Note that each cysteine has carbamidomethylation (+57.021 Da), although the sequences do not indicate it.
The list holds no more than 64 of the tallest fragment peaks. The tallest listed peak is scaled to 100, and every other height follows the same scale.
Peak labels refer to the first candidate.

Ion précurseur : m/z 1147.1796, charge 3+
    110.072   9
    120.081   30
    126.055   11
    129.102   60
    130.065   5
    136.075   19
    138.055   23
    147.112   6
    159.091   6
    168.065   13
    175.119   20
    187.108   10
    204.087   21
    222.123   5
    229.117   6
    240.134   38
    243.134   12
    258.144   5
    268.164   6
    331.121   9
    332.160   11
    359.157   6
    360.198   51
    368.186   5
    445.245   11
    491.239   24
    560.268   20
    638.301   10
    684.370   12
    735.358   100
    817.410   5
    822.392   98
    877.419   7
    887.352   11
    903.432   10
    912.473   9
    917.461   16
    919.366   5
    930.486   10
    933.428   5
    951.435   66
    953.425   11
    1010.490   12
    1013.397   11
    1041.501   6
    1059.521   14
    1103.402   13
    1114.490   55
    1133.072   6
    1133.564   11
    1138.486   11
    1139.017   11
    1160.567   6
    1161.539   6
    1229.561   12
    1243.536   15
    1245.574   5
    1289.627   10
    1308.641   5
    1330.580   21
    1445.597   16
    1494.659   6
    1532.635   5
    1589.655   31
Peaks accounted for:
y1 +R 175.12
y4 +GGA 360.20
y5 +M 491.24
y6 +F 638.30
y7 +P 735.36
y7^2+ 368.19
y8 +S 822.39
y9 +E 951.44
y10 +Y 1114.49
y11 +E 1243.54
y12 +S 1330.58
y13 +D 1445.60
y14 +S 1532.64
y15 +G 1589.66
b2 +EK 258.14
b7 817.41
b8 +L 930.49
b9 +E 1059.52
b10 +T 1160.57
y9-H2O 933.43
b2-H2O 240.13
b6-H2O 684.37
b8-H2O 912.47
b11-H2O 1289.63
internal ID 229.12
internal LE 243.13
internal AGSD 331.12
internal PSF 332.16
internal GSDV 359.16
internal PSFI 445.25
internal PSFID 560.27
Imm-F 120.08
Imm-Y 136.08
Putative peptide: EKPSFIDLETFNAGSDVGSDSEYESPFMGGAR (99%)
PTMs: none | Elemental formula: C149H219N37O55S | Theoretical neutral mass: 3438.5198 Da | Precursor error: -0.8 ppm | Explained intensity: 69% | Protein match: Zinc transporter ZIP3 (SLC39A3, Q9BRY0) | Residues: 111-142 | Species: Homo sapiens | Precursor neutral mass: 3438.517 Da | Order not shown by the fragments: E1-K2, P3-D7, F11-V17, G29-A31

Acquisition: The sample derives from Homo sapiens. The sample: material: ejaculated spermatozoa. Digest: trypsin. Fragmentation technique: HCD.